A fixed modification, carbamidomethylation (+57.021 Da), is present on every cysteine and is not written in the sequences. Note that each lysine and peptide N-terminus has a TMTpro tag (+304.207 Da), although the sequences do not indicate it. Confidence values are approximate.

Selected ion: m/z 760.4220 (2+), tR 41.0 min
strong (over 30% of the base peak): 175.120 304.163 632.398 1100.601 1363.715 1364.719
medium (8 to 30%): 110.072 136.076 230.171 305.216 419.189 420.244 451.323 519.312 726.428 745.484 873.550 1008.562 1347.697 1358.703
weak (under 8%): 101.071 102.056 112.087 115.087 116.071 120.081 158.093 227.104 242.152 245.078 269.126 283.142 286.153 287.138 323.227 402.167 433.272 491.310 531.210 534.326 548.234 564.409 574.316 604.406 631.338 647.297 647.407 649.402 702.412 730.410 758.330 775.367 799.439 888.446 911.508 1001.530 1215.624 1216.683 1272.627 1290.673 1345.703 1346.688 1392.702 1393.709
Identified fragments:
175.120	y1
304.163	y2
419.189	y3
548.234	y4
647.297	y5
775.367	y6
888.446	y7
1001.530	y8
1100.601	y9
420.244	b1
519.312	b2
632.398	b3
745.484	b4
1216.683	b8
158.093	y1-NH3
286.153	y2-H2O
287.138	y2-NH3
402.167	y3-NH3
531.210	y4-NH3
758.330	y6-NH3
604.406	a3
242.152	int(LQ)
245.078	int(ED)
101.071	Imm-Q
102.056	Imm-E
112.087	Imm-R-NH3
305.216	cleaved tag
Best match: DVLLQVEDER (prob. 0.99)
PTMs: only the fixed ones
Molecular formula: C59[13C]7H111N15[15N]2O23
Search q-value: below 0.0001
Organism: Mus musculus
Residues the ladder does not order: none

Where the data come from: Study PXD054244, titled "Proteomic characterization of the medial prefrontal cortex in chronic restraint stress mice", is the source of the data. Species sampled: Mus musculus. The sample: material: medial prefrontal cortex. Digested with trypsin. Spectra were acquired on Orbitrap Fusion Lumos.